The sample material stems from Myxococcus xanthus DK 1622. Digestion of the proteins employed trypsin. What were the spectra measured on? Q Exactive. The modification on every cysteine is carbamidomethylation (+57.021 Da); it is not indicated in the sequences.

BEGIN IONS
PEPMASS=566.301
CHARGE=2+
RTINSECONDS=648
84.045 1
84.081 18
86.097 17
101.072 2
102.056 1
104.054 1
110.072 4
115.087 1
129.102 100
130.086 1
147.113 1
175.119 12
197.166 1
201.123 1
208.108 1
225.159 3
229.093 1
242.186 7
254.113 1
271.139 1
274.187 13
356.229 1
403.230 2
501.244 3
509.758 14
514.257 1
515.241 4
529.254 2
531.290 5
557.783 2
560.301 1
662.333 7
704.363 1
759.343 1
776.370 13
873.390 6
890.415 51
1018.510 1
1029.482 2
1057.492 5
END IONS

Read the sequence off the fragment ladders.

Since the precursor at m/z 566.301 has charge 2+, its neutral mass is 1130.587 Da.

y fragments, read from the C-terminus, starting with one water and one proton (19.018):
y1 175.119: +156.101 = R
y2 274.187: +99.068 = V
y3 403.230: +129.043 = E
y4 531.290: +128.060 = Q
y5 662.333: +131.043 = M
y6 776.370: +114.037 = N
y7 890.415: +114.045 = N
y8 1018.510: +128.095 = K
From the final y ion to the whole peptide (MH+): 113.08 = L/I

Series: b; read from: N-terminus; start: a proton (1.007):
b2 242.186: +241.179 = maybe K + L/I; order not shown
b3 356.229: +114.043 = N

Peptide matched to the spectrum: LKNNMQEVR, computed mass 1130.587 Da. The ladders do not distinguish L from I.

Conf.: 99%
What each peak is:
84.045  E-H2O immonium
84.081  K-NH3 immonium
86.097  L/I immonium
101.072  Q immonium
102.056  E immonium
104.054  M immonium
175.119  y(1)+
225.159  b(2)-NH3+
229.093  int NN
242.186  b(2)+
274.187  y(2)+
356.229  b(3)+
403.230  y(3)+
501.244  y(8)-NH3++
509.758  y(8)++
514.257  y(4)-NH3+
531.290  y(4)+
557.783  p-NH3++
662.333  y(5)+
759.343  y(6)-NH3+
776.370  y(6)+
873.390  y(7)-NH3+
890.415  y(7)+
1018.510  y(8)+